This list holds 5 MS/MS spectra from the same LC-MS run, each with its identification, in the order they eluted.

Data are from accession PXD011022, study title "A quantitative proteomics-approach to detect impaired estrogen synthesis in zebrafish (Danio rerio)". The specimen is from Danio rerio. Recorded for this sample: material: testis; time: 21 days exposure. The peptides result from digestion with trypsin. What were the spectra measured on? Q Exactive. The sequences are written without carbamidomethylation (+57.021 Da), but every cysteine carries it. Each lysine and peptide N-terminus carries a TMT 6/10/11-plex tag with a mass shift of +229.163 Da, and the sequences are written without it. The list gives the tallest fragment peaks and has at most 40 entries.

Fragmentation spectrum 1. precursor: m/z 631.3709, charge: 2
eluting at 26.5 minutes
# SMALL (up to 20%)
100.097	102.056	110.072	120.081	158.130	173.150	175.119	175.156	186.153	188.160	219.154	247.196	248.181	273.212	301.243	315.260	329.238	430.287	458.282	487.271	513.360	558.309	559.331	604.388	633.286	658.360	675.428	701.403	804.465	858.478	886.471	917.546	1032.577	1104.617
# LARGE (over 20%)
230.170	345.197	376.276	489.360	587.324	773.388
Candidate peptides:
1. DLEADIK (99%)
Mods: only the fixed ones | Molecular formula: C50[13C]8H98N10[15N]2O18 | Intensity explained: 74% | Protein's organism: Danio rerio | Neutral mass: 1260.727 Da
Ion assignments: [(102.056, "E immonium"), (230.170, "tag ion"), (345.197, "b(1)"), (376.276, "y(1)"), (430.287, "a(2)"), (458.282, "b(2)"), (489.360, "y(2)"), (559.331, "a(3)"), (587.324, "b(3)"), (604.388, "y(3)"), (658.360, "b(4)"), (675.428, "y(4)"), (773.388, "b(5)"), (804.465, "y(5)"), (858.478, "a(6)"), (886.471, "b(6)"), (917.546, "y(6)")]

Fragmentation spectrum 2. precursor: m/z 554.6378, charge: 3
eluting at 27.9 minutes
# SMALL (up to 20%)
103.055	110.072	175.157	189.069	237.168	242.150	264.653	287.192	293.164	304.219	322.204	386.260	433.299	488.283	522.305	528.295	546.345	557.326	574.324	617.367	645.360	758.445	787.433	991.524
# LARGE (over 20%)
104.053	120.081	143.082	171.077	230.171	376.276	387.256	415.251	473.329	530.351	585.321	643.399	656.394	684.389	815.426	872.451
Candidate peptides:
1. VSRAEGCEAPK (90%)
Mods: only the fixed ones | Molecular formula: C64[13C]8H122N18[15N]2O22S | Intensity explained: 25% | Protein's organism: Danio rerio | Neutral mass: 1660.892 Da
Ion assignments: [(230.171, "tag ion"), (237.168, "y(2) 2+"), (376.276, "y(1)"), (473.329, "y(2)"), (815.426, "y(5)-H2O"), (872.451, "y(6)-H2O")]

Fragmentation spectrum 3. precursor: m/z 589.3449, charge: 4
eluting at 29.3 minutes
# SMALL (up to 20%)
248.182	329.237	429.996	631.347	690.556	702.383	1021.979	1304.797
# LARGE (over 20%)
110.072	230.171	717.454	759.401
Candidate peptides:
1. VMGNAGHPSSLKPIMK (90%)
Mods: only the fixed ones | Molecular formula: C96[13C]12H183N24[15N]3O26S2 | Intensity explained: 81% | Neutral mass: 2353.350 Da
Ion assignments: [(110.072, "H immonium"), (230.171, "tag ion"), (329.237, "b(1)"), (631.347, "b(4)"), (702.383, "b(5)"), (717.454, "y(4)"), (759.401, "b(6)")]

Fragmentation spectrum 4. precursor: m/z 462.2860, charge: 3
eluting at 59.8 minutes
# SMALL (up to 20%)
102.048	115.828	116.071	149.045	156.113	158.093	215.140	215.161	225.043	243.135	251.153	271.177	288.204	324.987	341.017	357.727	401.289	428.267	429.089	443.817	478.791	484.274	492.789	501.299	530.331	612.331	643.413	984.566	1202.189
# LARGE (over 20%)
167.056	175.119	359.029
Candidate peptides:
1. RDQLLELLR (99%)
Mods: only the fixed ones | Molecular formula: C58[13C]4H110N17[15N]O17 | Intensity explained: 33% | Protein's organism: Danio rerio | Neutral mass: 1383.836 Da
Ion assignments: [(158.093, "y(1)-NH3"), (175.119, "y(1)"), (251.153, "b(2) 2+"), (271.177, "y(2)-NH3"), (288.204, "y(2)"), (401.289, "y(3)"), (428.267, "b(5) 2+"), (484.274, "b(2)-NH3"), (492.789, "b(6) 2+"), (501.299, "b(2)"), (530.331, "y(4)"), (612.331, "b(3)-NH3"), (643.413, "y(5)"), (984.566, "b(6)")]

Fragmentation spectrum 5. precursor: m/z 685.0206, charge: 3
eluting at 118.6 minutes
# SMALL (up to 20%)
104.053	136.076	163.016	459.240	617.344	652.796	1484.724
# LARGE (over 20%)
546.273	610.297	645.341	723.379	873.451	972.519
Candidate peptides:
1. NDSVLDVMNLIYQGSR (90%)
Mods: only the fixed ones | Molecular formula: C85[13C]4H146N23[15N]O29S | Intensity explained: 92% | Protein's organism: Danio rerio | Neutral mass: 2052.040 Da
Ion assignments: [(104.053, "M immonium"), (136.076, "Y immonium"), (459.240, "b(2)"), (546.273, "b(3)"), (610.297, "y(5)"), (617.344, "a(4)"), (645.341, "b(4)"), (723.379, "y(6)"), (873.451, "b(6)"), (972.519, "b(7)")]